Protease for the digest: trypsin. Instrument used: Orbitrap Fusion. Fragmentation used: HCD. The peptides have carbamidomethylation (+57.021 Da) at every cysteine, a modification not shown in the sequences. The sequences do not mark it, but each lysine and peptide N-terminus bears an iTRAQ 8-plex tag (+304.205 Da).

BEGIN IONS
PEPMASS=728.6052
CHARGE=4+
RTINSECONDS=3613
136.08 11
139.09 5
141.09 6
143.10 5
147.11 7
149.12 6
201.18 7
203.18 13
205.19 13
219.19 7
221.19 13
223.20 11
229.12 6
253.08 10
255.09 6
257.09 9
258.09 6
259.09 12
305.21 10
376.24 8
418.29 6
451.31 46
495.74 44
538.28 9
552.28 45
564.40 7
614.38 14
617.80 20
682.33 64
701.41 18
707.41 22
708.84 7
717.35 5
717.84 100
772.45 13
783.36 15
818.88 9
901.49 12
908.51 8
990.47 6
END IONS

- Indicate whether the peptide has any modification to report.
  No modifications to list.

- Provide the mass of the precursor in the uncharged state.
  2910.392 Da; that is (m/z − 1.00728) times 4.

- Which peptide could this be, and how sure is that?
  ASSHSTDLMEAMAMGSVEASYK
Confidence: 0.99

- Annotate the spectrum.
  136.08  imm Y
229.12  int(DL)
376.24  b1
451.31  y1
495.74  b7(2+)
552.28  b8(2+)
614.38  y2
617.80  b9(2+)
682.33  b10(2+)
701.41  y3
708.84  b11-H2O(2+)
717.84  b11(2+)
772.45  y4
783.36  b12(2+)
818.88  b13(2+)
901.49  y5
990.47  b7

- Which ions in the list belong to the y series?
  y1, y2, y3, y4 and y5.

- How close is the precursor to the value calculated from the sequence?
  From the calculated m/z, 728.6078, an error of -3.6 ppm follows.

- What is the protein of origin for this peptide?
  Multifunctional fusion protein (PKM, A0A8D0Y5R0), residues 1007 to 1028.

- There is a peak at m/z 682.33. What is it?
  The peak at m/z 682.33 is the ion b10(2+), which here means the first 10 residues (ASSHSTDLME), charge 2+.